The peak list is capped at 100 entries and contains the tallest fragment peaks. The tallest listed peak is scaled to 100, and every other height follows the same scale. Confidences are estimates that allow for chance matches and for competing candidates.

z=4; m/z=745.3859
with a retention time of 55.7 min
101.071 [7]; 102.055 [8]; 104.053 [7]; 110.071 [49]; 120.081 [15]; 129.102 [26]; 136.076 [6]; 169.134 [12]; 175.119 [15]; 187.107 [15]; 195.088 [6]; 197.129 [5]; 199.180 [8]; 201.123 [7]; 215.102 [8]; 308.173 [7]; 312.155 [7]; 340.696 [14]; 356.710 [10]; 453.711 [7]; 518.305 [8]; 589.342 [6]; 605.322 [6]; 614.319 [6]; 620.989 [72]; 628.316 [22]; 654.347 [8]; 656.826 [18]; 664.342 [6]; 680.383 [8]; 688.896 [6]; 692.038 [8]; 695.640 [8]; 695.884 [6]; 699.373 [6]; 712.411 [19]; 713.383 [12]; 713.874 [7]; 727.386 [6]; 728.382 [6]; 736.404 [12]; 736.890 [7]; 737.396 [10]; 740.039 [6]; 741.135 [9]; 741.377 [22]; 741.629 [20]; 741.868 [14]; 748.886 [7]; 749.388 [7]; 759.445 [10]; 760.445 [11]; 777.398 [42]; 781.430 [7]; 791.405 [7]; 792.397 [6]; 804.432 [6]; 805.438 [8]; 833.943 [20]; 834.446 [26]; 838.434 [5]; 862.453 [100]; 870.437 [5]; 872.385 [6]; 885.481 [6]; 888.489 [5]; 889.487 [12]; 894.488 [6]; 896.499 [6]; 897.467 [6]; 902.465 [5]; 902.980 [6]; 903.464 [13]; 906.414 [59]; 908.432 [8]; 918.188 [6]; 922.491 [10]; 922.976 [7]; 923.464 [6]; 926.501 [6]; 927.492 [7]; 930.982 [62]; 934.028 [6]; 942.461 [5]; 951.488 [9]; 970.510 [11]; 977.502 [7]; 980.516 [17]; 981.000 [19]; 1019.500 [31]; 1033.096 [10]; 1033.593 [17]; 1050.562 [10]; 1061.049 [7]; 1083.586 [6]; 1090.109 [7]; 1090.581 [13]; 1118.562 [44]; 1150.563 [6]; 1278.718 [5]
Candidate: RVAMFGEDIVHGLGAWISLMDRYSVR
Certainty: 99%
Mods: none
Elemental formula: C133H208N38O36S2
Monoisotopic mass: 2977.5055 Da
Error: +3.0 ppm
Intensity explained: 55%
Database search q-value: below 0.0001
Protein match: Adenylosuccinate lyase (Amuc_1941, B2UNN8)
Protein's organism: Akkermansia muciniphila
Measured neutral mass: 2977.514 Da
Residues the ladder does not order: R1-F5, G6-D8, L13-G14, I17-D21, R22-V25
Ions assigned: 175.119 [y1]; 680.383 [y5]; 340.696 [y5^2+]; 748.886 [y12^2+]; 833.943 [y14^2+]; 862.453 [y15^2+]; 930.982 [y16^2+]; 620.989 [y16^3+]; 980.516 [y17^2+]; 605.322 [b5]; 906.414 [b8]; 453.711 [b8^2+]; 1019.500 [b9]; 1118.562 [b10]; 628.316 [b11^2+]; 656.826 [b12^2+]; 777.398 [b15^2+]; 870.437 [b16^2+]; 908.432 [y7-H2O]; 120.081 [b2-NH3^2+]; 741.135 [precursor-NH3^4+]; 187.107 [internal SV]; 195.088 [internal HG]; 201.123 [internal IS]; 308.173 [internal HGL]; 102.055 [Imm-E]; 104.053 [Imm-M]; 110.071 [Imm-H]; 136.076 [Imm-Y]; 749.388 [y12^2+ 13C]; 834.446 [y14^2+ 13C]

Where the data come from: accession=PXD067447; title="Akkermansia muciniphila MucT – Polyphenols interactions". The sample under study is from Akkermansia muciniphila ATCC BAA-835. The sample: strain: MucT (ATCC BAA-835); material: cells; medium: basal medium; treatment: vehicle control; time: 21 h. The protease here was trypsin. Note that the data were acquired on Orbitrap Exploris 480 with HCD fragmentation.